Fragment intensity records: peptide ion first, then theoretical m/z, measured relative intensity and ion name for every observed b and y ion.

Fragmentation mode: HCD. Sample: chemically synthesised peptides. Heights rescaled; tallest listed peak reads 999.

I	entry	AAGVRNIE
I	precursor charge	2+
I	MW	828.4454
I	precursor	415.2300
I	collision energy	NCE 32
add_peak(143.081, 250) = b2
add_peak(148.060, 170) = y1
add_peak(200.103, 60) = b3
add_peak(261.145, 10) = y2
add_peak(455.272, 30) = b5
add_peak(531.289, 130) = y4
add_peak(569.315, 190) = b6
add_peak(630.357, 80) = y5
add_peak(682.399, 40) = b7
add_peak(687.378, 999) = y6
add_peak(758.416, 260) = y7

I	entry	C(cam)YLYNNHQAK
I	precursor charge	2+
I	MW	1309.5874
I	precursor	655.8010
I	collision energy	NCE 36
add_peak(147.113, 140) = y1
add_peak(324.101, 999) = b2
add_peak(346.208, 110) = y3
add_peak(437.185, 410) = b3
add_peak(483.267, 170) = y4
add_peak(711.353, 140) = y6
add_peak(874.417, 529) = y7
add_peak(987.501, 340) = y8

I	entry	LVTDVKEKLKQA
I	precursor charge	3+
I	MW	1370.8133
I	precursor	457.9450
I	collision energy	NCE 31
add_peak(213.160, 170) = b2
add_peak(218.114, 100) = y2
add_peak(314.207, 10) = b3
add_peak(346.208, 50) = y3
add_peak(422.766, 50) = y7(2+)
add_peak(457.271, 20) = b8(2+)
add_peak(459.293, 20) = y4
add_peak(472.300, 330) = y8(2+)
add_peak(529.814, 80) = y9(2+)
add_peak(580.338, 999) = y10(2+)
add_peak(587.388, 30) = y5
add_peak(629.872, 310) = y11(2+)
add_peak(716.430, 80) = y6
add_peak(844.525, 80) = y7
add_peak(943.594, 40) = y8
add_peak(1058.620, 10) = y9

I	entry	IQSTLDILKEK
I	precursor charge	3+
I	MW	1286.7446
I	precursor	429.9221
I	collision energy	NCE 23
add_peak(147.113, 20) = y1
add_peak(242.150, 190) = b2
add_peak(276.155, 20) = y2
add_peak(315.713, 50) = y5(2+)
add_peak(373.226, 20) = y6(2+)
add_peak(404.250, 40) = y3
add_peak(429.768, 70) = y7(2+)
add_peak(480.292, 50) = y8(2+)
add_peak(517.334, 80) = y4
add_peak(523.808, 999) = y9(2+)
add_peak(587.838, 280) = y10(2+)
add_peak(630.419, 40) = y5
add_peak(658.341, 30) = b6
add_peak(745.445, 60) = y6
add_peak(858.529, 40) = y7

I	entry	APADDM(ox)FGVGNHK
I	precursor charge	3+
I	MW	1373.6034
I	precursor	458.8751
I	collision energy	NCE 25
add_peak(147.113, 50) = y1
add_peak(169.097, 200) = b2
add_peak(228.122, 25) = y4(2+)
add_peak(277.656, 50) = y5(2+)
add_peak(284.172, 50) = y2
add_peak(306.167, 75) = y6(2+)
add_peak(379.701, 50) = y7(2+)
add_peak(453.219, 100) = y8(2+)
add_peak(455.236, 500) = y4
add_peak(470.188, 100) = b5
add_peak(510.732, 100) = y9(2+)
add_peak(554.305, 250) = y5
add_peak(568.245, 250) = y10(2+)
add_peak(603.764, 999) = y11(2+)
add_peak(611.326, 425) = y6
add_peak(617.224, 300) = b6
add_peak(652.290, 525) = y12(2+)
add_peak(758.394, 125) = y7
add_peak(764.292, 25) = b7
add_peak(821.313, 100) = b8

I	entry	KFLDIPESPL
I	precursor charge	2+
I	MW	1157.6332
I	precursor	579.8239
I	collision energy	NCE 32
add_peak(132.102, 30) = y1
add_peak(229.155, 999) = y2
add_peak(276.171, 20) = b2
add_peak(316.187, 190) = y3
add_peak(389.255, 60) = b3
add_peak(504.282, 80) = b4
add_peak(514.277, 10) = b9(2+)
add_peak(542.282, 170) = y5
add_peak(617.366, 310) = b5
add_peak(655.366, 20) = y6
add_peak(714.419, 10) = b6
add_peak(843.461, 90) = b7
add_peak(930.493, 230) = b8

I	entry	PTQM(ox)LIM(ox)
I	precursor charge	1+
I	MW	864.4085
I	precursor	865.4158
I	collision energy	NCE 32
add_peak(166.053, 130) = y1
add_peak(199.108, 50) = b2
add_peak(279.137, 210) = y2
add_peak(327.166, 519) = b3
add_peak(392.221, 60) = y3
add_peak(474.202, 999) = b4
add_peak(539.257, 100) = y4
add_peak(587.286, 889) = b5
add_peak(667.315, 40) = y5
add_peak(700.370, 310) = b6